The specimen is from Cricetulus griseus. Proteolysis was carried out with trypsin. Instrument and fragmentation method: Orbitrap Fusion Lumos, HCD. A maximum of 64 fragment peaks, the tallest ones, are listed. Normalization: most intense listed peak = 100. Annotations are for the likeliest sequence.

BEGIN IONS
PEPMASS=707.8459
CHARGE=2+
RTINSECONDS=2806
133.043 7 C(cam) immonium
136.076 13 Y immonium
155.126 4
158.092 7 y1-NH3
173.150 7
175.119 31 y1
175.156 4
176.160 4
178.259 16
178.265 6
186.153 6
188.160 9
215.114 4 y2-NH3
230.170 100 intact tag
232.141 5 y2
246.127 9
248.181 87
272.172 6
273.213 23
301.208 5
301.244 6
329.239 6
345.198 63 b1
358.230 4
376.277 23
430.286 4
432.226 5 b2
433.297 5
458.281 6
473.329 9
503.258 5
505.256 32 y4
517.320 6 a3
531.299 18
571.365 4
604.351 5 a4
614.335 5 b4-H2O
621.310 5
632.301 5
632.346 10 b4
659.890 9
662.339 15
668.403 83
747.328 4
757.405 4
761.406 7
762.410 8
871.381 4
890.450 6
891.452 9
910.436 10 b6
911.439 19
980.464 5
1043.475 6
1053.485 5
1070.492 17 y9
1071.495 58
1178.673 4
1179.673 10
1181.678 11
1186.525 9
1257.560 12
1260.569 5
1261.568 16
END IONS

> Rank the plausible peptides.
(+229.16)-N(+0.98)SLSYDC(+57.02)IGR, high, 99%